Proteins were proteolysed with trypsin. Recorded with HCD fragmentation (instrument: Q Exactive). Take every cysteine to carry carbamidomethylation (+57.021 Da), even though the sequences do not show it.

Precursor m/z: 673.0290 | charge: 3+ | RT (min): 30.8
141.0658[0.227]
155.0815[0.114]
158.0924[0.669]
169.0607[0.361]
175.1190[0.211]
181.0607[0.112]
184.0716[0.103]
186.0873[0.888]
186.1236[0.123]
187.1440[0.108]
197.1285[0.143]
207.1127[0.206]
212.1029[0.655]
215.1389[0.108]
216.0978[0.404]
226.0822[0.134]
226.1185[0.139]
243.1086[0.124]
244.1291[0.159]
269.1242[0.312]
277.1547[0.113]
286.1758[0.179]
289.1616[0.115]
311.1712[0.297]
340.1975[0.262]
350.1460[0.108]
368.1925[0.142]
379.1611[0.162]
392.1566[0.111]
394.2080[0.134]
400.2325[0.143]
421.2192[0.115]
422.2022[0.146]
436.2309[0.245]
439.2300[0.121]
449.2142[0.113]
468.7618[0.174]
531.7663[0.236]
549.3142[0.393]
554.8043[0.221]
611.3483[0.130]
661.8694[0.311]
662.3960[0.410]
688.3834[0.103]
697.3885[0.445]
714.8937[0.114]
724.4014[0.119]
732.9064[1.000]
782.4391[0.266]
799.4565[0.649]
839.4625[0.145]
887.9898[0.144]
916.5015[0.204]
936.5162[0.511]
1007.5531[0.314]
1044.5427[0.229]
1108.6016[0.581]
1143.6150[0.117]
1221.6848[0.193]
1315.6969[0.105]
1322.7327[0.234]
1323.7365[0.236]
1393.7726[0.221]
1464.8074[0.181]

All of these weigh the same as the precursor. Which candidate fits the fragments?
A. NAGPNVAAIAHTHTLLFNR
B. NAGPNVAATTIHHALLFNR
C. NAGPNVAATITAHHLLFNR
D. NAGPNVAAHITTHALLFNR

Answer: C
How many b and y ions does each candidate match? 17 for A, 20 for B, 26 for C and 17 for D.

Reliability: 99%
Peaks accounted for:
| m/z | ion |
|---|---|
| 175.1190 | y1 |
| 289.1616 | y2 |
| 436.2309 | y3 |
| 549.3142 | y4 |
| 662.3960 | y5 |
| 799.4565 | y6 |
| 400.2325 | y6(2+) |
| 936.5162 | y7 |
| 468.7618 | y7(2+) |
| 1007.5531 | y8 |
| 1108.6016 | y9 |
| 554.8043 | y9(2+) |
| 1221.6848 | y10 |
| 611.3483 | y10(2+) |
| 1322.7327 | y11 |
| 661.8694 | y11(2+) |
| 1393.7726 | y12 |
| 697.3885 | y12(2+) |
| 1464.8074 | y13 |
| 732.9064 | y13(2+) |
| 782.4391 | y14(2+) |
| 839.4625 | y15(2+) |
| 887.9898 | y16(2+) |
| 916.5015 | y17(2+) |
| 186.0873 | b2 |
| 243.1086 | b3 |
| 688.3834 | y12-H2O(2+) |
| 169.0607 | b2-NH3 |
| 226.0822 | b3-NH3 |
| 158.0924 | a2 |
| 155.0815 | int GP |
| 187.1440 | int TI-CO |
| 197.1285 | int TI-H2O |
| 212.1029 | int PN |
| 215.1389 | int TI |
| 226.1185 | int AGP |
| 244.1291 | int AAT |
| 269.1242 | int GPN |
| 286.1758 | int ATI |
| 311.1712 | int PNV |
| 368.1925 | int GPNV |
| 1323.7365 | y11 iso1 |
Probable second peptide in the scan: SQYLVITAVGTDRPGISNK (3+), giving b2 216.0978, b3 379.1611, y10 1044.5427, y11 1143.6150, y13 1315.6969